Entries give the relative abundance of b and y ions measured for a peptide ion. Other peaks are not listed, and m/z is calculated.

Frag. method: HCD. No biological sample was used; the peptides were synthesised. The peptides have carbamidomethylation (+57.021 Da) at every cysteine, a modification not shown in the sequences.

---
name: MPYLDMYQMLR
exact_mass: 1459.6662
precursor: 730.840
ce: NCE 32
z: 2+
msms:
- [175.119, 20, "y1"]
- [229.101, 16, "b2"]
- [288.203, 9, "y2"]
- [392.164, 56, "b3"]
- [419.243, 8, "y3"]
- [505.248, 8, "b4"]
- [547.302, 17, "y4"]
- [620.275, 10, "b5"]
- [665.320, 42, "y10^2"]
- [710.365, 31, "y5"]
- [841.406, 44, "y6"]
- [956.433, 100, "y7"]
- [1069.517, 82, "y8"]
- [1232.580, 67, "y9"]
- [1329.633, 28, "y10"]

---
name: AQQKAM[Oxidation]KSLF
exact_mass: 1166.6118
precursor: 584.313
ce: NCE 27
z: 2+
msms:
- [166.086, 17, "y1"]
- [200.103, 58, "b2"]
- [279.170, 17, "y2"]
- [328.162, 17, "b3"]
- [445.232, 33, "b8^2"]
- [484.765, 25, "y8^2"]
- [501.774, 100, "b9^2"]
- [527.294, 8, "b5"]
- [674.329, 17, "b6"]
- [712.370, 25, "y6"]
- [802.424, 17, "b7"]
- [840.465, 25, "y7"]
- [889.456, 8, "b8"]
- [968.523, 33, "y8"]

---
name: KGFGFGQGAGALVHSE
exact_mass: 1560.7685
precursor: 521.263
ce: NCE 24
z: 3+
msms:
- [148.060, 6, "y1"]
- [235.092, 3, "y2"]
- [292.656, 12, "y5^2"]
- [297.655, 2, "b6^2"]
- [328.174, 6, "y6^2"]
- [333.192, 2, "b3"]
- [356.685, 12, "y7^2"]
- [361.685, 13, "b7^2"]
- [372.151, 21, "y3"]
- [390.195, 37, "b8^2"]
- [392.203, 6, "y8^2"]
- [420.714, 5, "y9^2"]
- [425.714, 13, "b9^2"]
- [454.225, 10, "b10^2"]
- [471.220, 39, "y4"]
- [484.743, 1, "y10^2"]
- [489.743, 8, "b11^2"]
- [513.254, 1, "y11^2"]
- [537.282, 10, "b5"]
- [546.285, 2, "b12^2"]
- [584.304, 42, "y5"]
- [594.303, 9, "b6"]
- [615.299, 1, "y13^2"]
- [655.341, 17, "y6"]
- [664.349, 2, "b14^2"]
- [707.865, 2, "b15^2"]
- [712.362, 100, "y7"]
- [722.362, 17, "b7"]
- [779.383, 51, "b8"]
- [783.400, 8, "y8"]
- [840.421, 20, "y9"]
- [850.421, 15, "b9"]
- [907.442, 14, "b10"]
- [978.479, 11, "b11"]